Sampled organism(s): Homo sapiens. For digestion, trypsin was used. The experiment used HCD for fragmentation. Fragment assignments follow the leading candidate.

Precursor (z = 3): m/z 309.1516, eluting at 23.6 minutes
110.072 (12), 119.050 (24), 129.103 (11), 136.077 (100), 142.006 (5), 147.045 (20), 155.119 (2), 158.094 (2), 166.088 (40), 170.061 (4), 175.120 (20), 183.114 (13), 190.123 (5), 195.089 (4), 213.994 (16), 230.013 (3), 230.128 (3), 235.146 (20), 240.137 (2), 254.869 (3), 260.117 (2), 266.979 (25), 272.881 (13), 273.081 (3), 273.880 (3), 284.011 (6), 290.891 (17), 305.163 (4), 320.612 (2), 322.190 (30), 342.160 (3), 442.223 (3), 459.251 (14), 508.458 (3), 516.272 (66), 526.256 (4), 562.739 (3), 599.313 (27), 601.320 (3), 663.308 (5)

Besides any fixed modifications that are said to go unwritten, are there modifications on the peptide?
Yes, the peptide bears oxidation on M3.

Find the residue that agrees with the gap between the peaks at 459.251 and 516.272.
Difference 57.021, in line with glycine (G) (residue mass 57.021).

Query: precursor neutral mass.
924.433 Da, obtained as 3 × (m/z − 1.00728).

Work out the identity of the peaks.
110.07 → imm. H
136.08 → imm. Y
158.09 → y1-NH3
175.12 → y1
195.09 → internal GH
230.13 → y3 2+
235.15 → a2
305.16 → y2-NH3
322.19 → y2
342.16 → internal GHF
442.22 → y3-NH3
459.25 → y3
516.27 → y4
599.31 → y5-CH4SO
663.31 → y5

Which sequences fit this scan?
* YVM[Oxidation]GHFR | 99%

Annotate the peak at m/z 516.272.
Ion y4 is the peak at m/z 516.272: the last 4 residues (GHFR), charge 1+.